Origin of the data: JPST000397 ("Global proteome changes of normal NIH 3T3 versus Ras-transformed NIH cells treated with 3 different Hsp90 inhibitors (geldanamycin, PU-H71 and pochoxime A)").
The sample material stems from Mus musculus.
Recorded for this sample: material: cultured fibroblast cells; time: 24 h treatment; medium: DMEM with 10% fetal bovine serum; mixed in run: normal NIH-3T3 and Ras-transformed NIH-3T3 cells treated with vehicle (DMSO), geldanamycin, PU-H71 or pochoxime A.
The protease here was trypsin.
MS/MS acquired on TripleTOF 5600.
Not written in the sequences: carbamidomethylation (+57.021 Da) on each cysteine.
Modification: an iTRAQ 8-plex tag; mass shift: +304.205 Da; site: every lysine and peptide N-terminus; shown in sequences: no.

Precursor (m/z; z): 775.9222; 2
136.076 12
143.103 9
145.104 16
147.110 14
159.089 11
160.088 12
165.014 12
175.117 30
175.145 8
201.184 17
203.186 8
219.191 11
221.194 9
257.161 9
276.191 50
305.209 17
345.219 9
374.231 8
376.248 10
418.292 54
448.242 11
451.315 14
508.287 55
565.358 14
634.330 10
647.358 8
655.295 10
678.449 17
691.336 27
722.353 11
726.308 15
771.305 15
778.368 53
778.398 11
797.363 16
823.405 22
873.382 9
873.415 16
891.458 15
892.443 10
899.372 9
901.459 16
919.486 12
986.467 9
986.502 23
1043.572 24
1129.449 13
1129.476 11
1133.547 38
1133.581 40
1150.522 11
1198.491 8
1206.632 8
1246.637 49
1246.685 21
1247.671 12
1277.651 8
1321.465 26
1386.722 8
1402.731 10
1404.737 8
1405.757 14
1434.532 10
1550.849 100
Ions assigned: 175.12: y1; 345.22: y3; 508.29: y4; 873.42: y7; 986.50: y8; 1133.55: y9; 418.29: b1; 565.36: b2; 678.45: b3; 1043.57: b6; 1206.63: b7; 1277.65: b8; 257.16: y2-17; 1550.85: parent; 136.08: imm. Y; 305.21: whole tag
Ranking:
1) LFLSYDYAVR | 99%
Formula: C67[13C]7H111N16[15N]O19; Monoisotopic mass: 1549.8447 Da; Mass error: -9.6 ppm; Intensity explained: 37%; Bond coverage: 7 of 9; Protein match: Prenylcysteine oxidase 1 (Pcyox1, Q9CQF9); Position in protein: 421-430; Taxon: Mus musculus; Order not shown by the fragments: S4-D6